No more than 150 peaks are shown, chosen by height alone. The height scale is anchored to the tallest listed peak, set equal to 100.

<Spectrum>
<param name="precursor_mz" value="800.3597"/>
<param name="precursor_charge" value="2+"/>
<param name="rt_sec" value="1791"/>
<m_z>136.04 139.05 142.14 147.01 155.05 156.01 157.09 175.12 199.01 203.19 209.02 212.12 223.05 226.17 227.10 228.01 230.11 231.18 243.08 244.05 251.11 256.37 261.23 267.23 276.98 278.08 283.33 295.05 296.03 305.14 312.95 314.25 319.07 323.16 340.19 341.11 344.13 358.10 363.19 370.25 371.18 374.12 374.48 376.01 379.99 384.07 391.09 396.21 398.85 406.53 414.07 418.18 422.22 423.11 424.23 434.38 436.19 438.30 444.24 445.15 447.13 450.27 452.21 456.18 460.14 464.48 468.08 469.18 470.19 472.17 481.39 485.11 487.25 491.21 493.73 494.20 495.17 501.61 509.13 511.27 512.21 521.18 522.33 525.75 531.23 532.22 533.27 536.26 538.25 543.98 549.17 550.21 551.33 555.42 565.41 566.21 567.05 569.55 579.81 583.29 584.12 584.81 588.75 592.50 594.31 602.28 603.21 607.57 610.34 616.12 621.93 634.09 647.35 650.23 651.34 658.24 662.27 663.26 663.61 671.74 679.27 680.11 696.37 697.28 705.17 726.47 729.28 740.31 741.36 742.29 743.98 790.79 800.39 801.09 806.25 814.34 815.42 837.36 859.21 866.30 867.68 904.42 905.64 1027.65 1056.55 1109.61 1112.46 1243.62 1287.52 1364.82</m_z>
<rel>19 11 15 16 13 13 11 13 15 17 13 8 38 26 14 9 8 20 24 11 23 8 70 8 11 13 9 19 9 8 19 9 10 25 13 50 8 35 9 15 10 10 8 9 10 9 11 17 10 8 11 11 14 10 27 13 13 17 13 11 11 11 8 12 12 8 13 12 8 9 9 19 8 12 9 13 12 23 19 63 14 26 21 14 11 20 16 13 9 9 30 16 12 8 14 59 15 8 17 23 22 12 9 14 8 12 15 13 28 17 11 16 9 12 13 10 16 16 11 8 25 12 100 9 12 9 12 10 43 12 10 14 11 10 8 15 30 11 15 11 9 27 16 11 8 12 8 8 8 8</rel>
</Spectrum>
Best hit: [-17.0265]-QDNQNLYMVSYNK
Conf.: confident, 99%
Mods: cyclisation to pyroglutamate on the N-terminus
Calculated mass: 1598.7035 Da
Precursor mass error: +0.8 ppm
Share of listed intensity explained: 29%
Cleavages seen: 10 of 12
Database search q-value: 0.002
Protein: Small ribosomal subunit protein uS2c (rps2, A0A218N8X3)
Position in protein: 595-607
Taxon: Chlamydomonas reinhardtii
Measured neutral mass: 1598.705 Da
Residues the ladder does not order: Q1-D2, N12-K13
Peak annotations:
- 696.37: b_6
- 261.23: y_2
- 511.27: y_4
- 566.21: b_5-NH3 or y_9++
- 341.11: b_3
- 741.36: y_6
- 610.34: y_5
- 424.23: y_3
- 904.42: y_7
- 323.16: b_3-H2O
- 679.27: b_6-NH3
- 583.29: b_5
- 136.04: immonium Y
- 199.01: a_2
- 227.10: b_2
- 512.21: y_4 M+1
- 494.20: y_4-NH3
- 209.02: b_2-H2O
- 680.11: b_6-NH3 M+1
- 469.18: b_4
- 742.29: y_6 M+1
- 697.28: b_6 M+1
- 452.21: b_4-NH3

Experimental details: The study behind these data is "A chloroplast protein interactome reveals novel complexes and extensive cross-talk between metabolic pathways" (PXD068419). Organism of origin: Chlamydomonas reinhardtii. Conditions of this sample: material: cells; genotype: expressing Venus-3xFLAG-tagged chloroplast protein; treatment: anti-FLAG affinity purification; medium: TP medium, air bubbling, 150 umol photons m-2 s-1 light; extract: FLAG pull-down eluate, in-gel tryptic digest. Enzyme used for proteolysis: trypsin. Mass spectrometer used: Orbitrap Fusion Lumos. The fragment scans are low resolution (about ±0.5 m/z).